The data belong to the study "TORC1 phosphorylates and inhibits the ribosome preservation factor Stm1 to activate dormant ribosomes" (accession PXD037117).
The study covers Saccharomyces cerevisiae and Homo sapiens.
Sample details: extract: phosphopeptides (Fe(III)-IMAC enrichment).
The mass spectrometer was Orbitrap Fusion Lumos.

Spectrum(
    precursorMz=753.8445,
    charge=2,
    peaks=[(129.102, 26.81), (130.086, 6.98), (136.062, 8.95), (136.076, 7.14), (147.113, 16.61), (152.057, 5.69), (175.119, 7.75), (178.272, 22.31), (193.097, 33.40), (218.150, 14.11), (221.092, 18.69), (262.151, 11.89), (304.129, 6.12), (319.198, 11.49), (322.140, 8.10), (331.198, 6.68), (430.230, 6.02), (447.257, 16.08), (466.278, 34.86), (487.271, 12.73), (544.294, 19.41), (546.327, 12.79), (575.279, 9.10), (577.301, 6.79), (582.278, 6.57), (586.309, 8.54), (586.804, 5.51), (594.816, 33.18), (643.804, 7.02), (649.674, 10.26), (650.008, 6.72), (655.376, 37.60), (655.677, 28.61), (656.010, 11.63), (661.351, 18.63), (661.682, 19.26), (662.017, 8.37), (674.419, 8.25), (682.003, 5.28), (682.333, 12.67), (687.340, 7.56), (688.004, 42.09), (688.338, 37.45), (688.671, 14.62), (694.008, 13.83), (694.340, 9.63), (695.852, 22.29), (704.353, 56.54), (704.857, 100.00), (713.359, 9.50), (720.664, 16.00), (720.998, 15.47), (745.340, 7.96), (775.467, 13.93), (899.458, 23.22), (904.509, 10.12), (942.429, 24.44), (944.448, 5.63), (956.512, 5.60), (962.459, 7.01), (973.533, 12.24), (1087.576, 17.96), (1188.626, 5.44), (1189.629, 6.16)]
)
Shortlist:
- GYTNS(+79.97)ETKVQTAK, probability 99%
Mods: phosphorylation on S5
Calculated mass: 1505.6763 Da
Bonds covered: 10 of 12
Precursor neutral mass: 1505.674 Da
Order taken from the database: G1-Y2, N4-S5
Ion assignments: y(1) 147.113 | y(2) 218.150 | y(3) 319.198 | y(4) 447.257 | y(5) 546.327 | y(6) 674.419 | y(7) 775.467 | y(8) 904.509 | y(11)(2+) 643.804 | b(2) 221.092 | b(3) 322.140 | y(1)-H2O 129.102 | y(1)-NH3 130.086 | y(4)-NH3 430.230 | y(9)-H3PO4 973.533 | y(9)-H3PO4(2+) 487.271 | y(10)-H3PO4 1087.576 | y(10)-H3PO4(2+) 544.294 | y(11)-H3PO4 1188.626 | y(11)-H3PO4(2+) 594.816 | b(3)-H2O 304.129 | b(9)-H3PO4 962.459 | a(2) 193.097 | prec-H3PO4(2+) 704.857 | prec-NH3(2+) 745.340 | immonium Y 136.076 | y(11)-H3PO4 M+1 1189.629